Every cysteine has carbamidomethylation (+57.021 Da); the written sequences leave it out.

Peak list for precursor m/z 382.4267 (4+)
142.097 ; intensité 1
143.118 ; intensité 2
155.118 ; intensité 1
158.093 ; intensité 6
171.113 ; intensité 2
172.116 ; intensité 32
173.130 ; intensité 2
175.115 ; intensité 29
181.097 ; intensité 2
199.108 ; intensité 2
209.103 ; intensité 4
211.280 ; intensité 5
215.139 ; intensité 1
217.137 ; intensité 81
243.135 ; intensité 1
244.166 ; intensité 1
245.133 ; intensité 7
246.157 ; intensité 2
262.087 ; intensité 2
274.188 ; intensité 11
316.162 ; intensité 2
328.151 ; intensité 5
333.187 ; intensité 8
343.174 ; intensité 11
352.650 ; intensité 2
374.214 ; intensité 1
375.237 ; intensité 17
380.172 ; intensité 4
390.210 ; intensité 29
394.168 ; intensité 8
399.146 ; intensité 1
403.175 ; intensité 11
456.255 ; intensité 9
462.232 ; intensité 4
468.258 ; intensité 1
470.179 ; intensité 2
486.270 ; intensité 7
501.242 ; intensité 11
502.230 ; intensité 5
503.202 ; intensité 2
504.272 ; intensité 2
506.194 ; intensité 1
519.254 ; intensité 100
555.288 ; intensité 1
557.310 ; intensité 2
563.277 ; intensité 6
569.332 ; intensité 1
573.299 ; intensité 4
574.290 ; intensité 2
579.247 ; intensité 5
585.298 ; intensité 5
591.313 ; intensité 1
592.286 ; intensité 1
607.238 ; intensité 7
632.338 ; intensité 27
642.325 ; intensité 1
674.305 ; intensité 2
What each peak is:
- 274.188: y2 +VR
- 375.237: y3 +T
- 504.272: y4 +E
- 591.313: y5 +S
- 262.087: b2 +TC
- 399.146: b3 +H
- 470.179: b4 +A
- 607.238: b5 +H
- 352.650: b6^2+ +P
- 403.175: b7^2+ +T
- 158.093: y1-17
- 486.270: y4-18
- 573.299: y5-18
- 574.290: y5-17
- 394.168: b7-18^2+
- 503.202: b9-18^2+
- 579.247: a5
Potential peptides:
  TCHAHPTMSETVR: 0.99
Modified residues: only the fixed ones
Theoretical neutral mass: 1525.6766 Da
Mass error: +0.7 ppm
Matched intensity: 18%
Bonds covered: 10 of 12
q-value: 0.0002
Protein: Dihydrolipoyl dehydrogenase (lpdA-2, Q57AY0)
Protein positions: 442-454
Neutral mass: 1525.678 Da
Order not shown by the fragments: T1-C2, V12-R13
Likely co-fragmented peptide: MIEGSAR/2 at m/z 382.19, with b2 245.133, y2 246.157, y3 333.187, y4 390.210, y5 519.254, y6 632.338

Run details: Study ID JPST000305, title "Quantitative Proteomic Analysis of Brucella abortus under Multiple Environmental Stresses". The sample was taken from Brucella abortus. Sample details: strain: 104-M; material: cells. Enzymatic digestion was performed using trypsin. Data were collected on Q Exactive.